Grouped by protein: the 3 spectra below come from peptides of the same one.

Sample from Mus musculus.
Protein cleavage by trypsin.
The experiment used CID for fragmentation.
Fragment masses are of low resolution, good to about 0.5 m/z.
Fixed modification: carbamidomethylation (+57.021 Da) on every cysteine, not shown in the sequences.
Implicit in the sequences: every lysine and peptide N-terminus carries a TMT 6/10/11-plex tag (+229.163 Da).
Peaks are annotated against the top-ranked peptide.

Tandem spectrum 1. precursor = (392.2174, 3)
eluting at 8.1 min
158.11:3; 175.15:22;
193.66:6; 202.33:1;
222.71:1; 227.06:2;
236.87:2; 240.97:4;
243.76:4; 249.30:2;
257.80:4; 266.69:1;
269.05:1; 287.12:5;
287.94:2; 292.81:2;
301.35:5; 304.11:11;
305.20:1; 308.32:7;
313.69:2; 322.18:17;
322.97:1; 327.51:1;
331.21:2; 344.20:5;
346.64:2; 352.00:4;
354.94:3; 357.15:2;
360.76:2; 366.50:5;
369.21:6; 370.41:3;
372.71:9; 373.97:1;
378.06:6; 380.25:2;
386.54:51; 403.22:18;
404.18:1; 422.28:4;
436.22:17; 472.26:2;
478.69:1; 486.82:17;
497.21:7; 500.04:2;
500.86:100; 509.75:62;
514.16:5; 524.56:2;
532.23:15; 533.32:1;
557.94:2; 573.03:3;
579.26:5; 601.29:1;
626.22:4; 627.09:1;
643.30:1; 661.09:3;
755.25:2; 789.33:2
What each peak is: 158.11 is y1-NH3, 175.15 is y1, 287.12 is y2-NH3, 304.11 is y2, 322.18 is b3++ or y5-H2O++, 403.22 is y3, 404.18 is y3 M+1, 436.22 is b5++, 500.86 is b6++, 532.23 is y4, 533.32 is y4 M+1, 789.33 is y6
Proposed sequence: RQEEVER
Match confidence: almost certain, 99%
Other candidates: n/a

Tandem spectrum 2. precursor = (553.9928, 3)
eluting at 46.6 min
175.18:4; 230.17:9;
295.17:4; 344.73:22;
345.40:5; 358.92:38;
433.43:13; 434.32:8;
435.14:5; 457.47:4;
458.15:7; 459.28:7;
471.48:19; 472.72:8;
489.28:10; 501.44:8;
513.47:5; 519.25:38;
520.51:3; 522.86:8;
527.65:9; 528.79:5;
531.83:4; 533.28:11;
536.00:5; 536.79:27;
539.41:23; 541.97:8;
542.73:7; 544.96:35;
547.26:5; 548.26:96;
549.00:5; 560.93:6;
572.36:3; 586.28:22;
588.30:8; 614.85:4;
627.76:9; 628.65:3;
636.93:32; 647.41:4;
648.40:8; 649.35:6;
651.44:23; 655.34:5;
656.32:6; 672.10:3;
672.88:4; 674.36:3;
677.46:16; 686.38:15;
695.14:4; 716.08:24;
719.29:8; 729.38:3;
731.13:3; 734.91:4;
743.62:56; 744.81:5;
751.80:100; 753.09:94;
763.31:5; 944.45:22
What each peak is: 175.18 is y1, 358.92 is b2++, 471.48 is b4++, 489.28 is y4, 536.79 is b5++, 548.26 is precursor-H2O+++, 586.28 is b6++, 588.30 is y5, 627.76 is b7-H2O++, 636.93 is b7++, 651.44 is y9++, 677.46 is b8-H2O++, 686.38 is b8++, 719.29 is y6, 743.62 is b9++, 944.45 is y8
Proposed sequence: EKPQMVTVNR
Match confidence: almost certain, 99%
Other candidates: n/a

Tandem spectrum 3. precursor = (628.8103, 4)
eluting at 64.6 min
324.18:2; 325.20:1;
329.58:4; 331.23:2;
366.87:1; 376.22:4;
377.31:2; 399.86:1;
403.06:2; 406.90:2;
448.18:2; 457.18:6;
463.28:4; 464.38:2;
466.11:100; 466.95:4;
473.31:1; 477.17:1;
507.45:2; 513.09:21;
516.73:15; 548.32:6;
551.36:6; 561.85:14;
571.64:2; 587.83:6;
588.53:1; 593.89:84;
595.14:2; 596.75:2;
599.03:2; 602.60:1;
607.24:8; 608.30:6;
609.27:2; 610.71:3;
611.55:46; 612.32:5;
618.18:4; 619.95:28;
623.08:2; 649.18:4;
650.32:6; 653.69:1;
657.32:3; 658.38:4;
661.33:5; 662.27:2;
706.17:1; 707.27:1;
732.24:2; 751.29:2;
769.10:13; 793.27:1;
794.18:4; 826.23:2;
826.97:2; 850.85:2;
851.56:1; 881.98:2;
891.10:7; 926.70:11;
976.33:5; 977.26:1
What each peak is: 463.28 is y4-NH3, 513.09 is y13+++, 548.32 is b3, 599.03 is y10++, 661.33 is b4, 662.27 is b4 M+1, 732.24 is b5, 769.10 is y13++, 891.10 is y15++, 926.70 is y16++, 976.33 is b7, 977.26 is b7 M+1
Proposed sequence: SCALAEDPQDLRDGFQHPAR
Match confidence: almost certain, 99%
Other candidates: n/a

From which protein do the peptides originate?
Cell division cycle and apoptosis regulator protein 1 (Ccar1, Q8CH18).

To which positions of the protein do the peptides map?
SCALAEDPQDLRDGFQHPAR (461-480), RQEEVER (705-711), EKPQMVTVNR (910-919).

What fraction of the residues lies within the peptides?
3% of the sequence (37 out of 1146 residues).